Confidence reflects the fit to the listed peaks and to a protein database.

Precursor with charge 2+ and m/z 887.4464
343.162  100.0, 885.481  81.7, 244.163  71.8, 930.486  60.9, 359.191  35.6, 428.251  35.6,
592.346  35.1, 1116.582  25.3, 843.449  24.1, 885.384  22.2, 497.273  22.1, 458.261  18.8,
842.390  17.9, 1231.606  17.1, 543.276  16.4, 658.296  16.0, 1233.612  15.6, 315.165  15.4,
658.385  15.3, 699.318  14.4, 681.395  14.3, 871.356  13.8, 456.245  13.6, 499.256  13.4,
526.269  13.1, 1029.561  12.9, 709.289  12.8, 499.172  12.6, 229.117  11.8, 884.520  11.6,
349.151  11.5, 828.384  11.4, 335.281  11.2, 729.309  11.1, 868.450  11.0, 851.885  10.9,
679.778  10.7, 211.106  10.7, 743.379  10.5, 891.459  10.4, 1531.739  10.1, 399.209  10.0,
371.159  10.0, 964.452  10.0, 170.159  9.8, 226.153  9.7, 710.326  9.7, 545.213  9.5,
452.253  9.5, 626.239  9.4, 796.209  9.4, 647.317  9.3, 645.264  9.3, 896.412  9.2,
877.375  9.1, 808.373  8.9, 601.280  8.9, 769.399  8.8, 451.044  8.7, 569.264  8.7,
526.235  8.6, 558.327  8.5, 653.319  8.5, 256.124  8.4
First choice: LDNLSDSVSGQTVVDPK
Posterior probability: 0.99
PTMs: none; Error: -0.5 ppm; Intensity explained: 46%; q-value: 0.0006
Annotated peaks:
343.162  100.0 b(3), 885.481  81.7 ?, 244.163  71.8 y(2), 930.486  60.9 y(9), 359.191  35.6 y(3), 428.251  35.6 a(4),
592.346  35.1 ?, 1116.582  25.3 y(11), 843.449  24.1 y(8), 885.384  22.2 ?, 497.273  22.1 ?, 458.261  18.8 y(4),
842.390  17.9 ?, 1231.606  17.1 y(12), 543.276  16.4 b(5), 658.296  16.0 b(6), 1233.612  15.6 ?, 315.165  15.4 a(3),
658.385  15.3 y(6), 699.318  14.4 ?, 681.395  14.3 ?, 871.356  13.8 ?, 456.245  13.6 b(4), 499.256  13.4 ?,
526.269  13.1 ?, 1029.561  12.9 y(10), 709.289  12.8 ?, 499.172  12.6 ?, 229.117  11.8 b(2), 884.520  11.6 ?,
349.151  11.5 ?, 828.384  11.4 ?, 335.281  11.2 ?, 729.309  11.1 ?, 868.450  11.0 ?, 851.885  10.9 ?,
679.778  10.7 ?, 211.106  10.7 b(2)-H2O, 743.379  10.5 ?, 891.459  10.4 ?, 1531.739  10.1 ?, 399.209  10.0 ?,
371.159  10.0 ?, 964.452  10.0 ?, 170.159  9.8 ?, 226.153  9.7 y(2)-H2O, 710.326  9.7 ?, 545.213  9.5 ?,
452.253  9.5 ?, 626.239  9.4 ?, 796.209  9.4 ?, 647.317  9.3 ?, 645.264  9.3 ?, 896.412  9.2 ?,
877.375  9.1 ?, 808.373  8.9 ?, 601.280  8.9 ?, 769.399  8.8 y(7)-NH3, 451.044  8.7 ?, 569.264  8.7 ?,
526.235  8.6 ?, 558.327  8.5 ?, 653.319  8.5 ?, 256.124  8.4 ?

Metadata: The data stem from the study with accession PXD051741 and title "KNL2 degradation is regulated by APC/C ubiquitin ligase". Sample origin: Arabidopsis thaliana. The study asks how the kinetochore protein KNL2 is degraded in Arabidopsis and tests the role of the APC/C ubiquitin ligase. Tagged KNL2 was affinity-purified from Arabidopsis suspension cells, and the co-purified proteins were identified by gel-based LC-MS/MS to find interaction partners, including ubiquitin-pathway proteins. Experimental condition: extract: IgG bead affinity purification, in-gel tryptic digest. The sample was digested using trypsin. The mass spectrometer used for acquisition was maXis.